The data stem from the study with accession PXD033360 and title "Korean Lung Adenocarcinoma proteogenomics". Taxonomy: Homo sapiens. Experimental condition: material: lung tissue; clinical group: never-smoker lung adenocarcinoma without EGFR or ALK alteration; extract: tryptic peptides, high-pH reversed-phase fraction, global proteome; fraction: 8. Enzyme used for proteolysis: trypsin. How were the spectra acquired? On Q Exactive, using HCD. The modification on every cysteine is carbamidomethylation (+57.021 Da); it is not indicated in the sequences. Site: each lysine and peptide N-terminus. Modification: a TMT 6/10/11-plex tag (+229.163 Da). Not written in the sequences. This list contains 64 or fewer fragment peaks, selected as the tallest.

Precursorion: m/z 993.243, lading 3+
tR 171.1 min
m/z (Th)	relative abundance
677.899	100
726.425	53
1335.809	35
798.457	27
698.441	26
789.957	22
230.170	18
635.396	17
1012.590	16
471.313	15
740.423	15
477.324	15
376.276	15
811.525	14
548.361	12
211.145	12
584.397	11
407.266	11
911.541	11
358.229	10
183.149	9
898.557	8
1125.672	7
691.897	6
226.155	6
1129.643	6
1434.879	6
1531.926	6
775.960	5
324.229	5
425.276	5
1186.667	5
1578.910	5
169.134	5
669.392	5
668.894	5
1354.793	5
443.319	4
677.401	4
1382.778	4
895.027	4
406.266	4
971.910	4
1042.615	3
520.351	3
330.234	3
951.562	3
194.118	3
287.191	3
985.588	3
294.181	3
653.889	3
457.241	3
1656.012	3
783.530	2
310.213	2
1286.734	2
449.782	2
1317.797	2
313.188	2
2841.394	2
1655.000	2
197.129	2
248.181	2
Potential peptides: {"GAILNISSGSGM[+15.9949]LPVPLLTIYSATK": "99%"}
PTMs: oxidation on M12
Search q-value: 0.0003
Protein match: Very-long-chain 3-oxoacyl-CoA reductase (HSD17B12, Q53GQ0)
Protein's organism: Homo sapiens
Neutral mass: 2976.707 Da
Stretches of unproven order: M12-L13, P16-L17
Peaks accounted for: 169.134: internal PV-28; 183.149: internal LP-28; 197.129: internal PV; 211.145: internal LP; 230.170: intact tag; 287.191: b1; 294.181: internal PVP; 310.213: internal LPV; 324.229: internal PLL; 330.234: a2; 358.229: b2; 376.276: y1; 407.266: internal LPVP; 425.276: internal PLLT; 443.319: a3; 471.313: b3; 477.324: y2; 520.351: internal PVPLL; 548.361: y3; 584.397: b4; 635.396: y4; 698.441: b5; 783.530: a6; 798.457: y5; 811.525: b6; 898.557: b7; 911.541: y6; 971.910: p-64^3+; 985.588: b8; 1012.590: y7; 1042.615: b9; 1125.672: y8; 1129.643: b10; 1186.667: b11; 1317.797: y10-18; 1335.809: y10; 1382.778: b13-64; 1434.879: y11; 1531.926: y12; 1578.910: b15-64